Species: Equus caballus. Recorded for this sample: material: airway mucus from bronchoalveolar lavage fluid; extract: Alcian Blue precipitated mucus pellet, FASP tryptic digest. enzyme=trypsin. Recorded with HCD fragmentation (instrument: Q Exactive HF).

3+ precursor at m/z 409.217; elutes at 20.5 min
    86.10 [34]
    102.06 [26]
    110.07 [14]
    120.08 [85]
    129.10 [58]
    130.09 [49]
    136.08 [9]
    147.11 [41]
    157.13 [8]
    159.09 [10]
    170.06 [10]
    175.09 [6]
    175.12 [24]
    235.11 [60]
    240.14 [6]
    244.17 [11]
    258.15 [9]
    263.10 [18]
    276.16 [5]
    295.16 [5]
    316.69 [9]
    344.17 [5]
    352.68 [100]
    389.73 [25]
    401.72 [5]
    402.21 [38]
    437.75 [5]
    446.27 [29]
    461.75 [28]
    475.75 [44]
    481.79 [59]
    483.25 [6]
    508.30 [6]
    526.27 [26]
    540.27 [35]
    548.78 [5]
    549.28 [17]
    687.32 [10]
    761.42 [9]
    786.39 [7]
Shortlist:
* RRFEDVFEK | very strong, 99%
Modifications: none
Formula: C55H84N16O16
Calculated mass: 1224.6251 Da
Share of listed intensity explained: 57%
Bonds covered: 5 of 8
From protein: Glutathione synthetase (GSS, A0A9L0TCI5)
Position in protein: 255-263
Protein's organism: Equus caballus
Observed mass: 1224.629 Da
Peak labels: 352.68 (b5++); 120.08 (immonium F); 129.10 (y1-H2O); 130.09 (y1-NH3); 475.75 (b7++); 147.11 (y1); 402.21 (b6++); 540.27 (b8++); 526.27 (y8-H2O++); 102.06 (immonium E); 687.32 (b5-NH3); 258.15 (y2-H2O); 786.39 (b6-NH3); 276.16 (y2); 295.16 (b4++); 344.17 (b5-NH3++)